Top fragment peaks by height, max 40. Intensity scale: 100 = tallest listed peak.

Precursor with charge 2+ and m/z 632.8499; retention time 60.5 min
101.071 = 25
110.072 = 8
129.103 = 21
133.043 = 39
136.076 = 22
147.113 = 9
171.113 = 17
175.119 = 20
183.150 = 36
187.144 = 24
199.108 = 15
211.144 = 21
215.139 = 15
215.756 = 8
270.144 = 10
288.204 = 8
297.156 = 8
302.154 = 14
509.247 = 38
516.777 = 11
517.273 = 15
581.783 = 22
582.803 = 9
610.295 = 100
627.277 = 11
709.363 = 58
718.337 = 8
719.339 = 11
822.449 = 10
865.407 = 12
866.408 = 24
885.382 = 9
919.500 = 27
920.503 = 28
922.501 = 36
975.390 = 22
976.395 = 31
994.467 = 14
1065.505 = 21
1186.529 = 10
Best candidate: TLQPELDALHK (prob. 90%)
Molecular formula: C56H93N15O18
Mass error: +2.3 ppm
Matched intensity: 19%
Backbone bonds with an ion: 3 of 10
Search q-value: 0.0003
From protein: Golgb1 protein (Golgb1, B2RWW2)
Location: 1378-1388
Taxon: Mus musculus
Residues whose order the peaks leave open: T1-L2, P4-H10
Identified fragments: 101.071: imm(Q) | 110.072: imm(H) | 129.103: y1-H2O+ | 147.113: y1+ | 187.144: a2+ | 215.139: b2+ | 516.777: y9-H2O++ | 517.273: y9-NH3++ | 922.501: y8+
Further peaks fit a co-eluting peptide: KYDGYTSC(+57.02)PLVTGYNR [z=3] - 175.119: y1+ | 509.247: y4+ | 610.295: y5+ | 627.277: b5+ | 709.363: y6+ | 822.449: y7+ | 919.500: y8+ | 975.390: b8+

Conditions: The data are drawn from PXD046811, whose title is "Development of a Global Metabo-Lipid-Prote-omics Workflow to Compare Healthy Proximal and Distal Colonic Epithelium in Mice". This one is from Mus musculus. Conditions of this sample: genotype: wild type; health: healthy. For digestion, trypsin was used. Acquisition: HCD on Q Exactive HF-X.